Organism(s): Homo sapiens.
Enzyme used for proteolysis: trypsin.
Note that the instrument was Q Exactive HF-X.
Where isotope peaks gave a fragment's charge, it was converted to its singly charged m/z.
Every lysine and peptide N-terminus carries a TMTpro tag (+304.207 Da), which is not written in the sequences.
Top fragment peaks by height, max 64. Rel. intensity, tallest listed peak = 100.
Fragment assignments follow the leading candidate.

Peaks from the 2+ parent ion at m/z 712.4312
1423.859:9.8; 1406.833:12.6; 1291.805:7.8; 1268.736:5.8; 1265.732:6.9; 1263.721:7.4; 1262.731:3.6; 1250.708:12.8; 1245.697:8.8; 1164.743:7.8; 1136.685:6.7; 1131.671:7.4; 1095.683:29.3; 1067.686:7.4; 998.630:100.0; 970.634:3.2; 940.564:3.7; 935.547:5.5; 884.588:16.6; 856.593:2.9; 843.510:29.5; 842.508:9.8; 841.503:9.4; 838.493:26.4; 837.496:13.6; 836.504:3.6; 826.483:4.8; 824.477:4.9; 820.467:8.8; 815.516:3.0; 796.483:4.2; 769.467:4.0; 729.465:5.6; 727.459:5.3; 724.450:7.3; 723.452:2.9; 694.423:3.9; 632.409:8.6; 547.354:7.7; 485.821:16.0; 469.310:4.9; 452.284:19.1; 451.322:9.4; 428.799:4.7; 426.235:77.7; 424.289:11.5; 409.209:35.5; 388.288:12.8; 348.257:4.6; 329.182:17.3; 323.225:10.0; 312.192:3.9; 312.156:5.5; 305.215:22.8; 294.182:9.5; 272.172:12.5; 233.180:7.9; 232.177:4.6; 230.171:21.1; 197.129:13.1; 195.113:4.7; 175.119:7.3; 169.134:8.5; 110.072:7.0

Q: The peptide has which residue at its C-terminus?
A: Asparagine, i.e. N.

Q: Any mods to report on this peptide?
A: None.

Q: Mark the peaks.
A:
998.63	b3
426.24	y4
409.21	y4-NH3
1095.68	b4
305.22	intact tag
452.28	b1
329.18	y3
884.59	b2
197.13	int. PV
424.29	a1
1423.86	p
294.18	int. PPV
169.13	int. PV-CO
1291.81	b6
547.35	int. KN
1067.69	a4
312.16	y3-NH3
195.11	int. PP
970.63	a3
856.59	a2

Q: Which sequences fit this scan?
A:
#1 FKNPPVN (confidence 0.90)

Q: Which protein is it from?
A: Enoyl-CoA delta isomerase 1, mitochondrial (ECI1, P42126), residues 62 to 68.

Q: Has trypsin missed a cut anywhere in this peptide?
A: The missed-cleavage count is 1, with no cut after K2.